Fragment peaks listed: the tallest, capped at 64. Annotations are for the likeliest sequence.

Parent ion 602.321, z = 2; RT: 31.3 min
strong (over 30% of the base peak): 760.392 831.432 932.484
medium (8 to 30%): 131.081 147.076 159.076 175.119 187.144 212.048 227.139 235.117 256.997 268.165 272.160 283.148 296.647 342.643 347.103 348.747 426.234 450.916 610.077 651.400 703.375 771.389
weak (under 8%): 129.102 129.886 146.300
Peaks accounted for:
mz,ion
175.119,y1
703.375,y6
760.392,y7
831.432,y8
932.484,y9
159.076,b2
272.160,b3
426.234,b5-H2O
131.081,a2
Matches:
1) SALTAGNETLAR (0.99)
Elemental formula: C49H86N16O19
Calculated monoisotopic mass: 1202.6255 Da
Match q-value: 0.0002
Protein's organism: Candidatus Thiodictyon
Neutral mass: 1202.627 Da
Order not fixed by the main ion series: S1-A2, N7-A11

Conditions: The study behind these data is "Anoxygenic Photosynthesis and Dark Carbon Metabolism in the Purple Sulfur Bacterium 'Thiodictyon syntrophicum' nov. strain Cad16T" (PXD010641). The sample derives from Candidatus Thiodictyon syntrophicum str. Cad16. Purple sulfur bacterium str. Cad16T cultures were incubated in dialysis bags in the Lake Cadagno chemocline for three months. Samples were taken during day (light) and night (dark) to compare the proteome by label-free quantitative proteomics. Sample conditions: strain: Cad16T; genome: GCA_002813775.1; material: cells from in situ dialysis bag culture; medium: autotrophic Pfennig's medium II; setting: Lake Cadagno chemocline, in situ. The enzyme used for digestion was trypsin. How were the spectra acquired? On Q Exactive, using HCD.